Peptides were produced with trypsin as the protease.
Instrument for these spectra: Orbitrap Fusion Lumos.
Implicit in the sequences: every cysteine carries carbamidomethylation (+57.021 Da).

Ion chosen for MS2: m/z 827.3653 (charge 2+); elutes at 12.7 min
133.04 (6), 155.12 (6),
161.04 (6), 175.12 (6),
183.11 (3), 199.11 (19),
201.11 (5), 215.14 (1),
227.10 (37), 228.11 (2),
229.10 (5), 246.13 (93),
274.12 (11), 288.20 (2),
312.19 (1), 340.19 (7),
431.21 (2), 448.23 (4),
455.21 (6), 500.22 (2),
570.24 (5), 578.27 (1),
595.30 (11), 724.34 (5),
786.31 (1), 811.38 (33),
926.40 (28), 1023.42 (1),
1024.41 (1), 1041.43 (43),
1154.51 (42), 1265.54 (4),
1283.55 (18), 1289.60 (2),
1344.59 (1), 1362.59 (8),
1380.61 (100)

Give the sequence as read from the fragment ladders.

The precursor appears at m/z 827.3653 with charge 2+; its neutral mass is 1652.716 Da.

Stepping through the y ions from the C-terminus, beginning from water plus a proton (19.018):
y1 175.12: +156.10 = R
y2 288.20: +113.08 = L/I
y3 448.23: +160.03 = C(+57.02)
y4 595.30: +147.07 = F
y5 724.34: +129.04 = E
y6 811.38: +87.04 = S
y7 926.40: +115.02 = D
y8 1041.43: +115.03 = D
y9 1154.51: +113.08 = L/I
y10 1283.55: +129.04 = E
y11 1380.61: +97.06 = P
Step from the last y ion to MH+: 273.11 = perhaps C(+57.02) + L/I, or S + W (order unknown)

b series read N-terminus first; origin at a proton (1.007):
b2 274.12: +273.11 = perhaps C(+57.02) + L/I, or S + W (order unknown)
b4 500.22: +226.10 = perhaps E + P (order unknown)

So far the sequence reads (273.11 Da)PELDDSEFCLR, with masses in place of the unread parts. Read L as L or I.

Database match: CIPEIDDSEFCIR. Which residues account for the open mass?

273.11 Da is C(cam)I, whose residues add up to 273.115.
Calculated mass 1652.717 Da; observed 1652.716 Da.

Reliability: 0.99
Fragment matches:
133.04	a1
175.12	y1
199.11	internal PE-CO
227.10	internal PE
246.13	a2
274.12	b2
288.20	y2
340.19	internal IPE
431.21	y3-NH3
448.23	y3
455.21	internal PEID
500.22	b4
570.24	internal PEIDD
578.27	y4-NH3
595.30	y4
724.34	y5
811.38	y6
926.40	y7
1023.42	y8-H2O
1024.41	y8-NH3
1041.43	y8
1154.51	y9
1265.54	y10-H2O
1283.55	y10
1362.59	y11-H2O
1380.61	y11